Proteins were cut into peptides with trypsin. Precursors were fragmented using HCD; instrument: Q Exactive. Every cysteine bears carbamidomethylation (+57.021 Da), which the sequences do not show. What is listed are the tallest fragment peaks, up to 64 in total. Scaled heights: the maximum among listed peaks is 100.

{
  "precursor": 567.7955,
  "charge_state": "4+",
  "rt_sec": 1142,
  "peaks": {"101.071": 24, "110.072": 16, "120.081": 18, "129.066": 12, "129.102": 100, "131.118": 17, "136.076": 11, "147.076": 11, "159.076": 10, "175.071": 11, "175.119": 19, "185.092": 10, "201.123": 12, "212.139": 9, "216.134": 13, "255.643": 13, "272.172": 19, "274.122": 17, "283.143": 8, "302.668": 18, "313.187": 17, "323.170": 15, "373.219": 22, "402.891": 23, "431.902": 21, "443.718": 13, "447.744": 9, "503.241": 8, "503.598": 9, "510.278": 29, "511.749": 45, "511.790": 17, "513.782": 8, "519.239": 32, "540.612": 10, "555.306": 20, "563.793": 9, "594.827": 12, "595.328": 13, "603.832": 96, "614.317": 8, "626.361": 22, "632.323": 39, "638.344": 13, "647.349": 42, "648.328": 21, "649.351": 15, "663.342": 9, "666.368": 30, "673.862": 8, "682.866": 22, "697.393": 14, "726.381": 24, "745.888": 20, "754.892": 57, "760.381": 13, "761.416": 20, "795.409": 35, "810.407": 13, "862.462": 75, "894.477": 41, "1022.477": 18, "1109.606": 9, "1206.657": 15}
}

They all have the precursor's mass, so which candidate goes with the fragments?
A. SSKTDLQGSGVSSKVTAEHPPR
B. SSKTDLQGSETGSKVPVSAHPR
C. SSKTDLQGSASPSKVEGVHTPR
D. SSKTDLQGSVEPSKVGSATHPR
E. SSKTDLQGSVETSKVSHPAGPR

SSKTDLQGSASPSKVEGVHTPR, listed as C.

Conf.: 99%
Peak identities:
- 175.119: y1 +R
- 272.172: y2 +P
- 373.219: y3 +T
- 510.278: y4 +H
- 255.643: y4++
- 666.368: y6 +GV
- 795.409: y7 +E
- 894.477: y8 +V
- 447.744: y8++
- 511.790: y9++ +K
- 1109.606: y10 +S
- 555.306: y10++
- 1206.657: y11 +P
- 603.832: y11++
- 402.891: y11+++
- 647.349: y12++ +S
- 431.902: y12+++
- 682.866: y13++ +A
- 726.381: y14++ +S
- 754.892: y15++ +G
- 503.598: y15+++
- 175.071: b2 +SS
- 519.239: b5 +KTD
- 632.323: b6 +L
- 760.381: b7 +Q
- 594.827: y11-H2O++
- 638.344: y12-H2O++
- 673.862: y13-H2O++
- 745.888: y15-H2O++
- 810.407: y16-NH3++
- 614.317: b6-H2O
- 443.718: b9-H2O++
- 147.076: a2
- 159.076: int SA
- 185.092: int SP
- 216.134: int SK
- 313.187: int PSK
- 101.071: Q immonium
- 110.072: H immonium
- 595.328: y11-H2O++ isotope